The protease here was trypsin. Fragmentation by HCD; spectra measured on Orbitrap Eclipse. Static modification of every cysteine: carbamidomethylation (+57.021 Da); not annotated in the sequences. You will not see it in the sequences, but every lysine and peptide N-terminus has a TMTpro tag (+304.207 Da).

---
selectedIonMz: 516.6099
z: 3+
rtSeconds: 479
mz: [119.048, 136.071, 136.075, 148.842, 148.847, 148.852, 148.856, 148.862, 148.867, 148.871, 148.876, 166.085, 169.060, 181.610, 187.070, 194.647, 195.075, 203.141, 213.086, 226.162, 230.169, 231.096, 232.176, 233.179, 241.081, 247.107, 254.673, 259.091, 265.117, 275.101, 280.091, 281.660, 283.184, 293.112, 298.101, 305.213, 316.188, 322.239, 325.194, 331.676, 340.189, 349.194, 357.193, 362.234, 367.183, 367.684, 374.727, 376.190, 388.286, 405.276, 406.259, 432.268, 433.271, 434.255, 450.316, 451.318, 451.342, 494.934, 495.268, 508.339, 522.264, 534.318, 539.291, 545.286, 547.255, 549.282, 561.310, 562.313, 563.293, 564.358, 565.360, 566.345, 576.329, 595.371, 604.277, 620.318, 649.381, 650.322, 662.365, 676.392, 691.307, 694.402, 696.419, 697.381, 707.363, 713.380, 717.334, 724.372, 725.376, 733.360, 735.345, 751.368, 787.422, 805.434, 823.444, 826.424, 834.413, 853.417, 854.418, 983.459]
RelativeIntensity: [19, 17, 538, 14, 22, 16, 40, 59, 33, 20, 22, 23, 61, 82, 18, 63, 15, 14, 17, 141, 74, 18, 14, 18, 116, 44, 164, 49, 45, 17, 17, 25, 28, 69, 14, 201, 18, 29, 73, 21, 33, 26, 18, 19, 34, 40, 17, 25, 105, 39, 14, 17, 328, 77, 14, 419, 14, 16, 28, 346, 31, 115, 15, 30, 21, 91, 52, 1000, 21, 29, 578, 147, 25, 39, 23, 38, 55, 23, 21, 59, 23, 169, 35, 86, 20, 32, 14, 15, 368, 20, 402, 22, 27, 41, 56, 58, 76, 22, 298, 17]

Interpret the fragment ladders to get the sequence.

Since the precursor at m/z 516.6099 has charge 3+, its neutral mass is 1546.808 Da.

The y ladder begins at 19.018 (water plus a proton) and is read from the C-terminus:
y1 451.318: +432.300 = K(+304.21)
y2 508.339: +57.021 = G
y3 565.360: +57.021 = G
y4 694.402: +129.042 = E
y5 823.444: +129.042 = E
Subtracting the last y ion from MH+: 724.37 = a gap that this step does not resolve

We read the b series from the N-terminus, starting from a proton (1.007):
b1 433.271: +432.264 = Q with the terminal +304.21
b2 562.313: +129.042 = E
b3 725.376: +163.063 = Y
b4 854.418: +129.042 = E
b5 983.459: +129.041 = E
MH+ - H2O - last b ion: 546.35 = possibly K(+304.21) + N (order not shown)

Peptide matched to the spectrum: QEYEEGGK, computed mass 1546.812 Da.

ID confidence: very high, 99%
Fragment annotation: [(136.075, "imm(Y)"), (169.060, "internal EG-H2O"), (187.070, "internal EG"), (226.162, "y1^2+"), (231.096, "internal EE-CO"), (241.081, "internal EE-H2O"), (254.673, "y2^2+"), (259.091, "internal EE"), (265.117, "internal EY-CO"), (275.101, "internal EY-H2O"), (283.184, "y3^2+"), (293.112, "internal EY"), (305.213, "intact tag"), (405.276, "a1"), (433.271, "b1"), (451.318, "y1"), (508.339, "y2"), (534.318, "a2"), (545.286, "b2-NH3"), (562.313, "b2"), (565.360, "y3"), (676.392, "y4-H2O"), (694.402, "y4"), (697.381, "a3"), (707.363, "b3-H2O"), (725.376, "b3"), (805.434, "y5-H2O"), (823.444, "y5"), (826.424, "a4"), (854.418, "b4"), (983.459, "b5")]